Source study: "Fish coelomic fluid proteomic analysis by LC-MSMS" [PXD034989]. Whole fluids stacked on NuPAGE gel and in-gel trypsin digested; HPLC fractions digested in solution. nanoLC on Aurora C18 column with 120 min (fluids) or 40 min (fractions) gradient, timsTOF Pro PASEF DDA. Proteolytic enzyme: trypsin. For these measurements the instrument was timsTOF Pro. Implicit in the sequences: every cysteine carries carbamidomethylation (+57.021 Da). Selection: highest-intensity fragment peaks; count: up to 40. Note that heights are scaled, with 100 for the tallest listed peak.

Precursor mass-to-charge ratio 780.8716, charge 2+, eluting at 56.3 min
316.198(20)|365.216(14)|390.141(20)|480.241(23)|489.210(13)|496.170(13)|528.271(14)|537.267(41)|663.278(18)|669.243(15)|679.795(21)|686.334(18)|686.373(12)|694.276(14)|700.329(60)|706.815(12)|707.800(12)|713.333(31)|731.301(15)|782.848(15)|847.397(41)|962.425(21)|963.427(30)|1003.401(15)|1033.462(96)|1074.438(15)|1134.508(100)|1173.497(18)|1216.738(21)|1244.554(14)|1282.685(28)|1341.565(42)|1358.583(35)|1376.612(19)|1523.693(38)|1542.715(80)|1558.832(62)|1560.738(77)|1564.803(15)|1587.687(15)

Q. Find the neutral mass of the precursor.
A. Mass (neutral) 1559.729 Da, computed as (m/z − 1.00728) × 2.

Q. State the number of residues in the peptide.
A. Its length is 14 residues.

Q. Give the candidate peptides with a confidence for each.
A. LANQTADFYGDAFK - 99%

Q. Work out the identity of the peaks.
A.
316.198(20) [?]|365.216(14) [y3]|390.141(20) [?]|480.241(23) [y4]|489.210(13) [?]|496.170(13) [?]|528.271(14) [b5]|537.267(41) [y5]|663.278(18) [?]|669.243(15) [?]|679.795(21) [y12-H2O^2+]|686.334(18) [?]|686.373(12) [?]|694.276(14) [?]|700.329(60) [y6]|706.815(12) [?]|707.800(12) [?]|713.333(31) [?]|731.301(15) [?]|782.848(15) [?]|847.397(41) [y7]|962.425(21) [y8]|963.427(30) [?]|1003.401(15) [?]|1033.462(96) [y9]|1074.438(15) [?]|1134.508(100) [y10]|1173.497(18) [?]|1216.738(21) [?]|1244.554(14) [y11-H2O]|1282.685(28) [?]|1341.565(42) [?]|1358.583(35) [y12-H2O]|1376.612(19) [y12]|1523.693(38) [?]|1542.715(80) [?]|1558.832(62) [?]|1560.738(77) [parent]|1564.803(15) [?]|1587.687(15) [?]

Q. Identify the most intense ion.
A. What appears at m/z 1134.508 is y10, namely the last 10 residues (TADFYGDAFK), charge 1+.

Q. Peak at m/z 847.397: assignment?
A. m/z 847.397 is due to y7, that is, the last 7 residues (FYGDAFK), charge 1+.

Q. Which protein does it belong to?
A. Programmed cell death 6-interacting protein (LOC110487897, A0A8C7V8Z9, Oncorhynchus mykiss), residues 215 to 228; number of other genes with the same peptide: 2.